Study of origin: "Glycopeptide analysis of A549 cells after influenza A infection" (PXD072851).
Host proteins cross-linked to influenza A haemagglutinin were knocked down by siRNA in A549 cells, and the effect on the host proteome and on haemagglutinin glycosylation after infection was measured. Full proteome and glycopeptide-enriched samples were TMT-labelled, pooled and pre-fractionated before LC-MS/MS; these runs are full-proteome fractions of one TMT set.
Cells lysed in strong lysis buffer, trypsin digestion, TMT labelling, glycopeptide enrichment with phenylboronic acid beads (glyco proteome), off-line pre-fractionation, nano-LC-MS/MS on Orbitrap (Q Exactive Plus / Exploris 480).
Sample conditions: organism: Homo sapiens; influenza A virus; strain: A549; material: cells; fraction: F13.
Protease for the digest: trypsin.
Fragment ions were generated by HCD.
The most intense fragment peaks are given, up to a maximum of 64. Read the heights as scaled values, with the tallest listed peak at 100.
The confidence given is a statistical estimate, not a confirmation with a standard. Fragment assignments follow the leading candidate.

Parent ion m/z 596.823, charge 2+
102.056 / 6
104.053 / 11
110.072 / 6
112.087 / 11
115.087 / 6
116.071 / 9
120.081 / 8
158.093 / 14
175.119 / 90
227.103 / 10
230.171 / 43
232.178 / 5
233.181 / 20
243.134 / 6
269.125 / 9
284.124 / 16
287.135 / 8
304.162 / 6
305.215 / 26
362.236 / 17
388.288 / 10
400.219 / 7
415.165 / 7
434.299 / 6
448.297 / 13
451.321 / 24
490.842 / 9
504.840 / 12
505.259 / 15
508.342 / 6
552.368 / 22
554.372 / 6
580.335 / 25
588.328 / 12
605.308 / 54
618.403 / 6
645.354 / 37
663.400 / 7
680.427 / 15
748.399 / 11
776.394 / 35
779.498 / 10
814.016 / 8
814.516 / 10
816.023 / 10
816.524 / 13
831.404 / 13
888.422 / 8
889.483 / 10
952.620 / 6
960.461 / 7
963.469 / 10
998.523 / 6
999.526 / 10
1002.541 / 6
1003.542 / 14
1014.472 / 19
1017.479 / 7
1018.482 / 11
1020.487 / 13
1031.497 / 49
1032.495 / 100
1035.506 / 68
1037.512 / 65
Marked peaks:
175.119 y1
605.308 y5
645.354 b4
776.394 b5
305.215 tag ion
362.236 b1
284.124 internal-PEG
158.093 y1-NH3
831.404 y7
588.328 b3
104.053 immonium M
748.399 a5
112.087 immonium R-NH3
889.483 b6
287.135 y2-NH3
415.165 internal-PEGM
400.219 y3-NH3
102.056 immonium E
304.162 y2
Putative IDs:
1) [TMTpro]-GPEGMLER [99%]
Molecular formula: C44[13C]7H86N12[15N]2O16S | Theoretical neutral mass: 1191.6242 Da | Backbone bonds with an ion: 6 of 7 | Protein: Intracellular hyaluronan-binding protein 4 (HABP4, Q5JVS0) | Neutral mass: 1191.631 Da